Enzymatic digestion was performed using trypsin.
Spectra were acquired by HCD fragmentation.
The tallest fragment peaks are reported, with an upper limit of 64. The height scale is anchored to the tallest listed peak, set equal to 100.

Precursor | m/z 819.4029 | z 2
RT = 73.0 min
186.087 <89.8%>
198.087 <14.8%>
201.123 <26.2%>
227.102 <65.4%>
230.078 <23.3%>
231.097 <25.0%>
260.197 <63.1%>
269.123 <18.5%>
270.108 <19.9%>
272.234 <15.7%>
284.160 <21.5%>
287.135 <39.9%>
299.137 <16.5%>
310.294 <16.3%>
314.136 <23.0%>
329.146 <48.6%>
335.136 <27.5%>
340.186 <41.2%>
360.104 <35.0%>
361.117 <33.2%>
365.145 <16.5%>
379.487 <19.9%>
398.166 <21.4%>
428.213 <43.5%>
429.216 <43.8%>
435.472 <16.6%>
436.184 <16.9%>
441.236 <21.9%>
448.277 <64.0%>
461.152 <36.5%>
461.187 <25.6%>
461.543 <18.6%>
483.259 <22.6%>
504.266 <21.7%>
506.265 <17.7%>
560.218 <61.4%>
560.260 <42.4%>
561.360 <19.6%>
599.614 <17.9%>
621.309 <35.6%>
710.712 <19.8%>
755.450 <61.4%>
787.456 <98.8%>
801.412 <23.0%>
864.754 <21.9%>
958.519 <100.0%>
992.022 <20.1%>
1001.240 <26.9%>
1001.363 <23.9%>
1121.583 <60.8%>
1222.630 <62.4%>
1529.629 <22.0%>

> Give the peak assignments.
y4 448.277, y5 +I 561.360, y7 +PE 787.456, y9 +GN 958.519, y10 +Y 1121.583, y11 +T 1222.630, b2 +AN 186.087, b3 +T 287.135, b3-H2O 269.123, b3-NH3 270.108, b4-H2O 398.166, int. YGN 335.136, int. PEI 340.186, int. TYGN 436.184, int. PEIT 441.236

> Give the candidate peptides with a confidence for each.
ANTETYGNPEITTVK 99%